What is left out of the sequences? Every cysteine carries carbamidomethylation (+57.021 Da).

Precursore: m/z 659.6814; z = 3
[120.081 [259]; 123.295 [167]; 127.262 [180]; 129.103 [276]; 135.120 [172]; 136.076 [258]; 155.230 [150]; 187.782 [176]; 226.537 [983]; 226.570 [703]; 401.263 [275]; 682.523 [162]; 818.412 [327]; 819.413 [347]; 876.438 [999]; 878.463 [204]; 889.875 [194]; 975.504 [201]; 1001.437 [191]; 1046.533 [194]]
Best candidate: YNQVEAILAVGGGSVVDSAK - very likely
Elemental formula: C86H141N23O30 | Intensity explained: 41% | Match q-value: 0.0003 | Measured neutral mass: 1976.022 Da
Fragment ions:
[120.081 [259] "?"; 123.295 [167] "?"; 127.262 [180] "?"; 129.103 [276] "y1-H2O+"; 135.120 [172] "?"; 136.076 [258] "immonium Y"; 155.230 [150] "?"; 187.782 [176] "?"; 226.537 [983] "?"; 226.570 [703] "?"; 401.263 [275] "?"; 682.523 [162] "?"; 818.412 [327] "b7+"; 819.413 [347] "y9+"; 876.438 [999] "y10+"; 878.463 [204] "?"; 889.875 [194] "?"; 975.504 [201] "y11+"; 1001.437 [191] "?"; 1046.533 [194] "y12+"]

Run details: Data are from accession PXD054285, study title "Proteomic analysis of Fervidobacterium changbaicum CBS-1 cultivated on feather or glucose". The analysed material came from Fervidobacterium changbaicum. Sample details: strain: CBS-1; genome: CP026721. Proteins were subjected to digestion with trypsin. Measurements were performed with Orbitrap Exploris 480 as the instrument.